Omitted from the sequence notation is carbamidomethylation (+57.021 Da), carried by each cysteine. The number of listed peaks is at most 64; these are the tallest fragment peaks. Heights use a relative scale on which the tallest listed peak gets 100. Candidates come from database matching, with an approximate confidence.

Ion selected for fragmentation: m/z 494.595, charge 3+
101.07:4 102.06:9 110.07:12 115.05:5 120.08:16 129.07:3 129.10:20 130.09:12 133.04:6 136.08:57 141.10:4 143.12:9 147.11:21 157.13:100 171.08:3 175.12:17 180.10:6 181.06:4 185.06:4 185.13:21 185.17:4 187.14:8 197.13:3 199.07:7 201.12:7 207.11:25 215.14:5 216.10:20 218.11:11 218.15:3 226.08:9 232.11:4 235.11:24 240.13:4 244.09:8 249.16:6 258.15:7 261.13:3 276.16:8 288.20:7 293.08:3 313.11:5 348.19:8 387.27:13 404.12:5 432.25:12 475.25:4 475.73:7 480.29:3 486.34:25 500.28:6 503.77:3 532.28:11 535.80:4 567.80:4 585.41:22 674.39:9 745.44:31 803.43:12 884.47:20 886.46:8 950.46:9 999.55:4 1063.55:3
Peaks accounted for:
mz,ion
102.06,imm E
129.10,y1-H2O
130.09,y1-NH3
136.08,imm Y
147.11,y1
157.13,a2
185.13,b2
207.11,int YA-CO
235.11,int YA
258.15,y2-H2O
261.13,int LM[Oxidation]
276.16,y2
348.19,b3
432.25,y4
475.73,y7++
500.28,y8-CH4SO++
532.28,y8++
535.80,y9-CH4SO++
567.80,y9++
674.39,y5
803.43,y6
886.46,y7-CH4SO
950.46,y7
999.55,y8-CH4SO
1063.55,y8
Proposed peptides:
1. ALYALM[Oxidation]EK[GG]GVEK: firm, 99%
Molecular formula: C65H108N16O21S
Calculated mass: 1480.7596 Da
Cleavages seen: 9 of 11
From protein: OTU domain-containing protein 7B (OTUD7B, Q6GQQ9)
Taxon: Homo sapiens
Precursor neutral mass: 1480.763 Da
Probable co-eluting peptide: NECVVVIR, 2+, precursor 494.77. Ions: y1 175.12, b2 244.09, y2 288.20, y3 387.27, b3 404.12, y4 486.34, y5 585.41, y6 745.44

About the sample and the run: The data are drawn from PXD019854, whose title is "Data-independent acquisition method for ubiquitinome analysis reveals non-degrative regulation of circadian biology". The sample material stems from Homo sapiens. Sample details: strain: U2OS; material: cells; treatment: MG132 (proteasome inhibitor); dose: 10 µM; time: 4 h; medium: DMEM with 10% fetal bovine serum; extract: diGly (K-ε-GG) antibody enrichment; fraction: pool P1. Protease: trypsin. Acquisition details: instrument Q Exactive, fragmentation HCD.